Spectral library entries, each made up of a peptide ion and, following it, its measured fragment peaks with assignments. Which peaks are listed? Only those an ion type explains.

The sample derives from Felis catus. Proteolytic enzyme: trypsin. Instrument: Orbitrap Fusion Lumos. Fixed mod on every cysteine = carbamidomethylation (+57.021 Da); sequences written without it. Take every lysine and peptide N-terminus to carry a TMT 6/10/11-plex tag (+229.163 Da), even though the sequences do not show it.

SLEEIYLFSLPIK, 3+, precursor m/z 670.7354
120.080   12 immonium F; 136.075   27 immonium Y;
183.149   4 internal LP-28; 211.144   1 internal LP;
230.170   7 cleaved tag; 249.159   3 internal IY-28;
277.155   2 internal IY; 293.710   12 y3(2+);
376.275   27 y1; 430.286   3 b2;
489.359   12 y2; 559.329   4 b3;
568.401   2 y3-18; 586.412   100 y3;
660.375   3 a4; 688.371   35 b4;
699.496   7 y4; 773.460   5 a5;
786.528   8 y5; 801.454   65 b5;
933.596   5 y6; 936.524   4 a6;
946.509   1 b6-18; 964.517   62 b6;
1077.601   20 b7; 1224.669   2 b8;
1293.690   11 b9-18; 1311.699   2 b9
Certainty: firm

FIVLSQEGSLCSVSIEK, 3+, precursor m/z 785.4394
133.043   9 immonium C(cam); 216.098   6 internal SQ;
230.170   26 cleaved tag; 258.108   6 internal QE;
376.276   43 y1; 377.239   11 b1;
487.307   6 y2-18; 490.323   28 b2;
505.319   78 y2; 589.391   69 b3;
618.402   31 y3; 687.426   7 y4-18;
702.475   77 b4; 705.434   100 y4;
771.495   11 b5-18; 789.507   30 b5;
804.501   22 y5; 891.534   27 y6;
899.553   19 b6-18; 917.564   29 b6;
1046.608   19 b7; 1051.565   30 y7;
1103.629   10 b8; 1162.664   6 a9;
1172.650   39 b9-18; 1190.660   27 b9;
1285.732   10 b10-18
Certainty: firm

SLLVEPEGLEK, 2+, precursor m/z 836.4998
230.170   44 cleaved tag; 317.202   21 b1;
376.275   34 y1; 402.290   12 a2;
412.278   5 b2-18; 430.286   47 b2;
505.318   16 y2; 515.375   10 a3;
543.370   73 b3; 614.443   8 a4;
642.438   45 b4; 675.423   19 y4;
743.489   10 a5; 771.480   64 b5;
804.470   6 y5; 827.495   14 parent-18(2+);
901.518   100 y6; 997.569   8 b7;
1012.552   14 y7-18; 1030.560   38 y7;
1129.627   26 y8; 1242.716   15 y9;
1296.718   6 b10; 1355.786   7 y10
Certainty: firm

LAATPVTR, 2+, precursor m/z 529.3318
175.119   45 y1; 230.170   100 cleaved tag;
259.139   18 y2-17; 343.254   17 b1;
520.331   17 parent-18(2+); 586.376   46 b4;
715.410   35 y7; 782.493   21 b6;
883.536   16 b7
Certainty: good

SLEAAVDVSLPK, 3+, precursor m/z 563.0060
187.107   5 internal VS; 215.102   5 internal VD;
230.170   20 cleaved tag; 237.167   11 y2(2+);
376.275   43 y1; 473.328   100 y2;
559.328   15 b3; 586.415   4 y3;
630.365   24 b4; 673.444   10 y4;
701.402   49 b5; 800.470   19 b6;
915.496   40 b7; 1083.585   23 b9-18
Certainty: firm

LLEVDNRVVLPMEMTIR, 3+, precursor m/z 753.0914
175.119   13 y1; 230.170   24 cleaved tag;
315.259   7 a1; 343.254   10 b1;
456.338   9 b2; 520.291   8 y4;
535.313   11 b7(2+); 585.380   14 b3;
684.449   7 b4; 690.923   13 b10(2+);
721.386   7 y12-17(2+); 729.899   100 y12(2+);
799.474   48 b5; 804.970   7 b12(2+);
836.949   6 y14(2+); 869.490   19 b13(2+);
877.424   21 y7; 935.007   6 b14(2+);
958.008   13 y16(2+); 985.532   6 b15(2+);
990.508   11 y8; 1089.576   14 y9;
1188.645   10 y10
Certainty: firm